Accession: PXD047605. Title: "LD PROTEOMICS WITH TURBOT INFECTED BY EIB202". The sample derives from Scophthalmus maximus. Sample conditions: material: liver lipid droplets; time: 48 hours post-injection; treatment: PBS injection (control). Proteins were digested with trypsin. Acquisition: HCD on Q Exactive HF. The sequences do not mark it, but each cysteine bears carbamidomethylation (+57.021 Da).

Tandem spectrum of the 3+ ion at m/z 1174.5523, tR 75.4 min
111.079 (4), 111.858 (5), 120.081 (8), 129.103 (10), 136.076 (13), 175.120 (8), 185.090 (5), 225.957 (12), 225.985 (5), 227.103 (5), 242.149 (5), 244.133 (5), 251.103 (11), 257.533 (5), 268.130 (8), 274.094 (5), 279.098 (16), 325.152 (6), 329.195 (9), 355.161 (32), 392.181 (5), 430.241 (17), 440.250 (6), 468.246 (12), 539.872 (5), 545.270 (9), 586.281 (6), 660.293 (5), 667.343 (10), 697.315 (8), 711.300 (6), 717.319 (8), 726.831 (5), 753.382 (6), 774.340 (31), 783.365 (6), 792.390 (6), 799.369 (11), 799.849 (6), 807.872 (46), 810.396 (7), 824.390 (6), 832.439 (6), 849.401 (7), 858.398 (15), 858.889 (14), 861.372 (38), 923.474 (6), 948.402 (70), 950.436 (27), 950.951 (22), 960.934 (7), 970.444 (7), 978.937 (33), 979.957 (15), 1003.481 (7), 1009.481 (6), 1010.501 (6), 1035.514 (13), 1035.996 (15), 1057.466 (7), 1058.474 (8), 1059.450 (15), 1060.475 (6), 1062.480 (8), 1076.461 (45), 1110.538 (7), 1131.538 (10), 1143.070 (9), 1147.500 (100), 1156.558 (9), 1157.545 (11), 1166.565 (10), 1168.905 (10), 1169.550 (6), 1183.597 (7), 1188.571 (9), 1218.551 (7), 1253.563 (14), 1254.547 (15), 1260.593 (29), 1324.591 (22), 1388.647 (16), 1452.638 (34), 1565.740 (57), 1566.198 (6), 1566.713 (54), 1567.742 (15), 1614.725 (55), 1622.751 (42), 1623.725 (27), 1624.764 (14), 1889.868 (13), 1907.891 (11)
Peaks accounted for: y1 = 175.12, y3 = 329.20, y4 = 430.24, y5 = 545.27, y6 = 660.29, y7 = 717.32, y8 = 774.34, y9 = 861.37, y10 = 948.40, y11 = 1076.46, y12 = 1147.50, y13 = 1260.59, y14 = 1388.65, y16 = 1614.73, y16++ = 807.87, y17++ = 858.40, y19++ = 950.44, y20++ = 978.94, b2 = 279.10, b3 = 392.18, b6 = 711.30, b7 = 824.39, b10 = 1253.56, b11 = 1324.59, b12 = 1452.64, b12++ = 726.83, b13 = 1565.74, b13++ = 783.37, b14 = 1622.75, b17 = 1907.89, b20++ = 1131.54, y11-NH3 = 1059.45, y16-NH3++ = 799.37, y17-H2O++ = 849.40, y20-NH3++ = 970.44, b17-H2O = 1889.87, b19-H2O++ = 1058.47, a2 = 251.10, internal-PE = 227.10, internal-QL = 242.15, internal-PEQ = 355.16, internal-PEQI = 468.25, internal-PEQIAQ = 667.34, imm(F) = 120.08, imm(Y) = 136.08
Leading candidate: DYLGDFIEHYAQLGPSTPEQIAQSSGGDDTGPR (90%)
PTMs: none
Chemical formula: C152H225N41O56
Theoretical neutral mass: 3520.6019 Da
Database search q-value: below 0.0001
Precursor neutral mass: 3520.635 Da
Order not shown by the fragments: D1-Y2, G4-F6, E8-Y10, P15-S16, P18-E19, G31-P32